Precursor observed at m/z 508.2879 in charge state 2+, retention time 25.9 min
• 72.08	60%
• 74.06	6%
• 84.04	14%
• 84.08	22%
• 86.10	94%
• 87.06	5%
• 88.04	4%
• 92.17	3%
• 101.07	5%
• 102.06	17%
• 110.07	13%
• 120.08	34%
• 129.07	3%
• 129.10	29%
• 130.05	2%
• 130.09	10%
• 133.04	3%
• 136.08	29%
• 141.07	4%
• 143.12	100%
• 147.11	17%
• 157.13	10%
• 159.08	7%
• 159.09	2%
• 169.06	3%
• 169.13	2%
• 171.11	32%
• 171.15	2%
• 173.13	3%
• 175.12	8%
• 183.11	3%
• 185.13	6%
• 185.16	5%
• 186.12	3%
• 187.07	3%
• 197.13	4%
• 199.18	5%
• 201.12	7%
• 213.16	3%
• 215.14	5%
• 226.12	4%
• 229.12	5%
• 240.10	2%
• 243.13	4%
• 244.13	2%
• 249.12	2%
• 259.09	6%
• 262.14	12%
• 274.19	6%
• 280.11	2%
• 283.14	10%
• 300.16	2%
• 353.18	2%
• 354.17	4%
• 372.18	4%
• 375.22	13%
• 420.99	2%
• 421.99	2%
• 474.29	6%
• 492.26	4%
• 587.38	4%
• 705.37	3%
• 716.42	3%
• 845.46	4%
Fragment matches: 147.11 y1 +K; 262.14 y2 +D; 375.22 y3 +L; 474.29 y4 +V; 587.38 y5 +L; 716.42 y6 +Q(+0.98); 845.46 y7 +E; 171.11 b2 +AV; 300.16 b3 +E; 129.10 y1-H2O; 130.09 y1-NH3; 244.13 y2-H2O; 143.12 a2; 185.16 internal LV-CO; 201.12 internal VE-CO; 213.16 internal LV; 215.14 internal Q(+0.98)L-CO; 229.12 internal VE; 243.13 internal Q(+0.98)L; 259.09 internal EQ(+0.98); 354.17 internal EQ(+0.98)L-H2O; 372.18 internal EQ(+0.98)L; 72.08 immonium V; 84.04 immonium E-H2O; 84.08 immonium K-NH3; 86.10 immonium L/I; 88.04 immonium D; 102.06 immonium E
Possible sequences: {"AVEQ(+0.98)LVLDK": "99%"}
Formula: C45H78N10O16; Calculated monoisotopic mass: 1014.5597 Da; Precursor mass error: +1.5 ppm; Explained intensity: 70%; Backbone bonds with an ion: 7 of 8; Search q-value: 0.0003; Protein's organism: Aliivibrio salmonicida; Precursor neutral mass: 1014.561 Da; Stretches of unproven order: A1-V2

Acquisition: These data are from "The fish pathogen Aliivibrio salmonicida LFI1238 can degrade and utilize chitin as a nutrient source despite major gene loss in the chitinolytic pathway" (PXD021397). The sample derives from Aliivibrio salmonicida LFI1238. The digestion used trypsin. Which instrument and fragmentation? Q Exactive and HCD.